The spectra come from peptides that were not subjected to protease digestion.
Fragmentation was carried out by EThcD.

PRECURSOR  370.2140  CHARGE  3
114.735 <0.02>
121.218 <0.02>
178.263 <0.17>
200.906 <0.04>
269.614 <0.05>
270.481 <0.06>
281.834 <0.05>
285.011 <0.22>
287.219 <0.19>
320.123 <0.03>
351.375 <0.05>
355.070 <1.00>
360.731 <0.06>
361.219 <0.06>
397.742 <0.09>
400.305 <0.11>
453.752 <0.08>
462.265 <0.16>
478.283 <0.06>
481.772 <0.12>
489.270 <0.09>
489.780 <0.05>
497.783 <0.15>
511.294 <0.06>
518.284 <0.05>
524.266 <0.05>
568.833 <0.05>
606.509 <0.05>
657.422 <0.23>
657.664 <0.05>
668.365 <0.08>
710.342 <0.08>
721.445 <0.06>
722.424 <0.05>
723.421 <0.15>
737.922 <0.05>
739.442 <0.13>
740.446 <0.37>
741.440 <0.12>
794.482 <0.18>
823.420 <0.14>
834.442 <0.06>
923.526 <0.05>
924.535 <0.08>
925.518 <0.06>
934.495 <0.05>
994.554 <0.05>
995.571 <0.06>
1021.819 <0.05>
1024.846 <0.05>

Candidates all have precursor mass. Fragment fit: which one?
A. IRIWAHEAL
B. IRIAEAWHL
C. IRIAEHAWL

Choose A, IRIWAHEAL.

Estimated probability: 99%
Annotation: 287.22 (c2), 397.74 (c6++), 400.31 (c3), 453.75 (b7++), 462.27 (c7++), 489.27 (b8++), 497.78 (c8++), 524.27 (z5), 657.42 (c5), 710.34 (z6), 794.48 (c6), 823.42 (z7), 923.53 (c7), 994.55 (c8)